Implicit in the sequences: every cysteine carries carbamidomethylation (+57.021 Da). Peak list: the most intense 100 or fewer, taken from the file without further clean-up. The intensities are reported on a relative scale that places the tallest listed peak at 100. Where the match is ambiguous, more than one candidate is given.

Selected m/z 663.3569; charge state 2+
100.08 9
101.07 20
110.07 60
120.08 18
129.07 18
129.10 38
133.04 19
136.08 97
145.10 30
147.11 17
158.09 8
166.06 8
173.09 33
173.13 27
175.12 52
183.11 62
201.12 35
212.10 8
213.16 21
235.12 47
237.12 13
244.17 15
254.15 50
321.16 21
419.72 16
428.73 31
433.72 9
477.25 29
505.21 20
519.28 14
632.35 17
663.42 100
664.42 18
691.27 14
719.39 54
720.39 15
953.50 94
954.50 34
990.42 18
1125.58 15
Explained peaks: 175.12 y(1) +R; 519.28 y(4) +CAL; 632.35 y(5) +L; 719.39 y(6) +S; 428.73 y(7)^2 +H; 953.50 y(8) +P; 477.25 y(8)^2; 1125.58 y(10) +AT; 201.12 b(2) +VT; 158.09 y(1)-NH3; 419.72 y(7)-H2O^2; 183.11 b(2)-H2O; 254.15 b(3)-H2O; 173.13 a(2); 244.17 a(3); 145.10 TA-CO internal; 173.09 TA internal; 235.12 PH internal; 110.07 immonium H; 133.04 immonium C(cam); 720.39 y(6) iso1; 954.50 y(8) iso1
Assignment: VTATPHSLCALR
ID confidence: near certain, 99%
Not ruled out: n/a
Calculated mass: 1324.6922 Da
Mass error: +5.3 ppm
Cleavages seen: 7 of 11
Precursor neutral mass: 1324.699 Da

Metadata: Derived from Equus caballus. Sample details: material: synovial fluid; extract: native (no depletion). Digestion enzyme: trypsin. The peptides were measured on Q Exactive.